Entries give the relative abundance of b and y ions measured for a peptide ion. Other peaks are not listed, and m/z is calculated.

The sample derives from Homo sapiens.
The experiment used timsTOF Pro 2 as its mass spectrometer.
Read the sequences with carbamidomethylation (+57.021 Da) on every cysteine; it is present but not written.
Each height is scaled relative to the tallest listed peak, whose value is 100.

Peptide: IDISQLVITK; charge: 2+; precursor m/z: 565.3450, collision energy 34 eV
229.118/73.3 <b2>
361.245/35.9 <y3>
460.313/26.7 <y4>
557.293/52.9 <b5>
573.397/22.3 <y5>
701.456/19.4 <y6>
788.488/100.0 <y7>
901.572/24.8 <y8>
1016.599/19.4 <y9>

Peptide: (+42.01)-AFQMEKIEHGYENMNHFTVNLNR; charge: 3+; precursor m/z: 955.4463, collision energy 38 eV
389.182/44.3 <b3>
389.184/43.4 <b6(2+)>
716.405/49.2 <y6>
777.360/100.0 <b6>
1074.967/27.9 <b17(2+)>
1173.058/74.6 <y19(2+)>
1175.025/39.4 <b19(2+)>
1376.142/52.4 <y22(2+)>

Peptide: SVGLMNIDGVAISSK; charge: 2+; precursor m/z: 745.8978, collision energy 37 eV
244.129/41.7 <b3>
321.177/79.6 <y3>
357.213/45.6 <b4>
434.261/100.0 <y4>
488.254/32.0 <b5>
505.298/50.5 <y5>
602.297/56.3 <b6>
604.366/41.7 <y6>
661.388/35.9 <y7>
776.415/77.7 <y8>
887.429/31.1 <b9>
889.499/28.1 <y9>
1003.542/69.9 <y10>
1057.535/21.4 <b11>
1134.582/63.1 <y11>
1247.666/52.4 <y12>
1304.688/19.4 <y13>

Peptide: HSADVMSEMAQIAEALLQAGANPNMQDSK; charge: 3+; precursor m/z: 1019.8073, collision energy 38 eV
349.172/62.3 <y3>
594.245/16.7 <b11(2+)>
608.271/71.0 <y5>
630.786/100.0 <y12(2+)>
686.305/87.7 <b13(2+)>
728.303/71.9 <b7>
750.827/83.3 <b14(2+)>
786.345/27.2 <b15(2+)>
819.367/64.9 <y7>
842.887/54.4 <b16(2+)>
843.909/70.2 <y16(2+)>
857.346/42.1 <b8>
879.428/64.9 <y17(2+)>
899.429/70.2 <b17(2+)>
933.409/36.8 <y8>
988.386/54.4 <b9>
998.977/37.7 <b19(2+)>
999.999/59.7 <y19(2+)>
1004.447/34.2 <y9>
1061.468/36.0 <y10>
1132.505/54.4 <y11>
1187.482/56.2 <b11>
1260.564/40.4 <y12>
1300.566/32.4 <b12>
1373.648/26.3 <y13>
1500.646/79.8 <b14>

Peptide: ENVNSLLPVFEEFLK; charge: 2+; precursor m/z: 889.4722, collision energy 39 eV
244.093/16.5 <b2>
343.161/30.5 <b3>
407.265/13.6 <y3>
457.204/13.0 <b4>
536.308/11.2 <y4>
544.236/16.9 <b5>
657.320/33.6 <b6>
665.350/16.3 <y5>
770.404/24.2 <b7>
812.419/19.6 <y6>
911.487/13.8 <y7>
966.525/12.3 <b9>
1008.540/100.0 <y8>
1121.624/20.0 <y9>
1234.708/18.2 <y10>
1242.636/11.2 <b11>
1321.740/22.0 <y11>
1435.783/19.8 <y12>

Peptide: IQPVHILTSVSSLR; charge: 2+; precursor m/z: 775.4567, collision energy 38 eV
242.150/55.1 <b2>
462.267/81.6 <y4>
575.330/100.0 <b5>
648.367/30.6 <y6>
749.415/78.6 <y7>
801.498/12.2 <b7>
862.499/71.4 <y8>
902.546/40.8 <b8>
975.583/80.6 <y9>
1112.642/46.9 <y10>
1211.711/21.4 <y11>
1308.763/40.8 <y12>

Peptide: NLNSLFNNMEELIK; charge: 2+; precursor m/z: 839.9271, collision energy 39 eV
228.134/21.7 <b2>
260.197/72.5 <y2>
342.177/62.3 <b3>
373.281/45.4 <y3>
429.209/29.0 <b4>
502.324/12.1 <y4>
542.293/27.1 <b5>
631.366/54.6 <y5>
689.362/50.7 <b6>
762.407/18.8 <y6>
803.405/4.3 <b7>
876.450/27.1 <y7>
917.448/32.9 <b8>
990.492/51.7 <y8>
1048.488/5.3 <b9>
1137.561/100.0 <y9>
1177.531/10.6 <b10>
1250.645/31.4 <y10>
1337.677/23.7 <y11>
1419.657/25.1 <b12>
1451.720/22.2 <y12>
1532.741/14.0 <b13>

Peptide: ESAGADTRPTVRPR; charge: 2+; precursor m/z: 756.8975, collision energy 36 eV
272.172/12.9 <y2>
527.341/43.5 <y4>
531.205/100.0 <b6>
725.442/88.2 <y6>
788.353/50.6 <b8>

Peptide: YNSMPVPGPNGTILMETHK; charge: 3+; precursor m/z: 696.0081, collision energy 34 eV
278.114/81.0 <b2>
365.146/63.0 <b3>
385.219/81.0 <y3>
496.186/82.0 <b4>
515.273/62.0 <y9(2+)>
620.821/71.0 <y11(2+)>
645.302/68.0 <y5>
649.332/74.0 <y12(2+)>
692.307/44.0 <b6>
697.858/98.0 <y13(2+)>
747.393/100.0 <y14(2+)>
758.387/59.0 <y6>
795.919/94.0 <y15(2+)>
861.439/51.0 <y16(2+)>
871.471/20.0 <y7>
1029.540/25.0 <y9>
1215.546/78.0 <b12>
1297.657/24.0 <y12>
1394.710/23.0 <y13>
1493.778/24.0 <y14>